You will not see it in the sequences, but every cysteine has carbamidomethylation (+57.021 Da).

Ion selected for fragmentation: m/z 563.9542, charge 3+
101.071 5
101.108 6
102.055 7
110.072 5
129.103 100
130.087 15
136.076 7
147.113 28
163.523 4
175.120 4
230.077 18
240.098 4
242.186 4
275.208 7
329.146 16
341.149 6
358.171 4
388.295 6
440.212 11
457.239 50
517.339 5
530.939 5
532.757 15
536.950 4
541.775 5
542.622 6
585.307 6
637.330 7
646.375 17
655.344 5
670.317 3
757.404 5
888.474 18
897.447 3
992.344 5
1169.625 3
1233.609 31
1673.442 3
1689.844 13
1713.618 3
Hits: {"KNDVPTM[+15.9949]NQEELKK": "confident, 99%"}
PTMs: oxidation on M7; Chemical formula: C70H120N20O26S; Mass error: +0.3 ppm; Share of listed intensity explained: 83%; Protein: Ribosomal protein (Tb10.05.0220, Q383V8); Species: Trypanosoma brucei
Assignments:
imm Q 101.071
a1 101.108
imm E 102.055
y1-H2O 129.103
y1-NH3 130.087
y1 147.113
int. ND 230.077
int. LK 242.186
y2 275.208
int. NDV 329.146
b3-NH3 341.149
b3 358.171
y3 388.295
b4-NH3 440.212
b4 457.239
y4 517.339
p-CH4SO^3+ 542.622
b6-H2O 637.330
y5 646.375
b6 655.344
y6-NH3 757.404
y7 888.474
y10 1233.609
p 1689.844

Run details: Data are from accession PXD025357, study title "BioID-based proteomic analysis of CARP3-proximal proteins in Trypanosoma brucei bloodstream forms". This one is from Trypanosoma brucei. The sample: material: cells; time: bloodstream form. Digestion enzyme: trypsin. Instrument used: Q Exactive. Charge deconvolution was applied to those fragments whose charge was readable.